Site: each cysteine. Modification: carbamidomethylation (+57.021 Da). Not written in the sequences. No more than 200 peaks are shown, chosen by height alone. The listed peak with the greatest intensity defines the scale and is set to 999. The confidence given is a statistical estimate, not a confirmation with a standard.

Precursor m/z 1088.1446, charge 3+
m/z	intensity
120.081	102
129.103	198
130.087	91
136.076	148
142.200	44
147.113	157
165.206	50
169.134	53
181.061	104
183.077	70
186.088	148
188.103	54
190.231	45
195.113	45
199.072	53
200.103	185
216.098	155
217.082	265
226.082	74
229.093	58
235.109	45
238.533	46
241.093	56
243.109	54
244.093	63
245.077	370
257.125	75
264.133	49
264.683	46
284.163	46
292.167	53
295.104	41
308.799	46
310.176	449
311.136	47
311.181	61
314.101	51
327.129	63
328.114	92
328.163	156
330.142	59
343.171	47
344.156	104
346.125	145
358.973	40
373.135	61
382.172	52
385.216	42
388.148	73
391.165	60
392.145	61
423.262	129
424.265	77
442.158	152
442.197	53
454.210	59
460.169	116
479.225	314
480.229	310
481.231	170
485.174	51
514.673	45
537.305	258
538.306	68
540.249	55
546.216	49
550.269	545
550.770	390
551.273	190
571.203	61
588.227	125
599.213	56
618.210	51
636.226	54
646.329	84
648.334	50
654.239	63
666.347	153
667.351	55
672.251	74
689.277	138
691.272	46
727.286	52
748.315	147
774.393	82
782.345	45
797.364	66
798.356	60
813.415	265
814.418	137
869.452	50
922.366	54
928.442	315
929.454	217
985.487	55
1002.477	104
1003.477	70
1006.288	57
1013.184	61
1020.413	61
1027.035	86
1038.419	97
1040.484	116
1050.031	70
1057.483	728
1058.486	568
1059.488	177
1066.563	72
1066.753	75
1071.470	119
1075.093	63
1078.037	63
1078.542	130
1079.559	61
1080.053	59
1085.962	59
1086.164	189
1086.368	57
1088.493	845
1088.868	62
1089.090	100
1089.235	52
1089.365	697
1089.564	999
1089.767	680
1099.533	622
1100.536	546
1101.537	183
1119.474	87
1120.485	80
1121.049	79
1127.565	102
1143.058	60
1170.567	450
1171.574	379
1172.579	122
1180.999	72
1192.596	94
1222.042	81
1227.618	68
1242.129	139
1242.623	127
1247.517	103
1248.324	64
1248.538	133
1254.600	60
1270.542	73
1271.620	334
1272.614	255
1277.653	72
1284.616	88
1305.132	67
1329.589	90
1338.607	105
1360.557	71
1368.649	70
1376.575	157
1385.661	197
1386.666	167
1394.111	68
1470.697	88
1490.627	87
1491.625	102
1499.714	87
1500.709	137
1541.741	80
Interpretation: DETNQTMNKGQENGSENNTIEDFENIYK 0.99
Chemical formula: C133H204N38O56S | Calculated monoisotopic mass: 3261.4004 Da | Error: +3.5 ppm | Matched intensity: 42% | Measured neutral mass: 3261.412 Da
Assigned peaks:
| m/z | ion |
|---|---|
| 120.08 | immonium F |
| 129.10 | y1-H2O |
| 130.09 | y1-NH3 |
| 136.08 | immonium Y |
| 147.11 | y1 |
| 186.09 | GQ internal |
| 188.10 | TN-CO internal |
| 216.10 | TN internal |
| 217.08 | a2 |
| 226.08 | EN-H2O internal |
| 229.09 | NN internal |
| 243.11 | NQ internal |
| 244.09 | EN internal |
| 245.08 | b2 |
| 292.17 | y2-H2O |
| 310.18 | y2 |
| 311.18 | y2 M+1 |
| 328.11 | b3-H2O |
| 330.14 | NNT internal |
| 344.16 | TNQ internal |
| 346.13 | b3 |
| 388.15 | ENGS internal |
| 391.17 | FEN internal |
| 392.15 | EDF internal |
| 423.26 | y3 |
| 424.27 | y3 M+1 |
| 442.16 | b4-H2O |
| 460.17 | b4 |
| 537.31 | y4 |
| 538.31 | y4 M+1 |
| 571.20 | b5-NH3 |
| 588.23 | b5 |
| 648.33 | y5-H2O |
| 666.35 | y5 |
| 667.35 | y5 M+1 |
| 672.25 | b6-NH3 |
| 689.28 | b6 |
| 813.42 | y6 |
| 814.42 | y6 M+1 |
| 928.44 | y7 |
| 1038.42 | b19-NH3++ |
| 1057.48 | y8 |
| 1058.49 | y8 M+1 |
| 1059.49 | y8 M+2 |
| 1119.47 | b10 |
| 1120.49 | b10 M+1 |
| 1170.57 | y9 |
| 1171.57 | y9 M+1 |
| 1172.58 | y9 M+2 |
| 1254.60 | y10-NH3 |
| 1271.62 | y10 |
| 1272.61 | y10 M+1 |
| 1329.59 | y23-NH3++ |
| 1376.58 | b12 |
| 1385.66 | y11 |
| 1386.67 | y11 M+1 |
| 1490.63 | b13 |
| 1491.63 | b13 M+1 |
| 1499.71 | y12 |
| 1500.71 | y12 M+1 |

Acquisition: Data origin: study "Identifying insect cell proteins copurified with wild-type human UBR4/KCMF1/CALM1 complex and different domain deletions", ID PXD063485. The material is from Trichoplusia ni. Sample conditions: strain: High Five cells; material: purified recombinant human UBR4/KCMF1/CALM1 complex with copurified insect proteins; extract: HisTrap affinity and size-exclusion purification. The peptides come from proteins digested with Asp-N. The mass spectrometer used was Orbitrap Exploris 480, with HCD as the fragmentation method.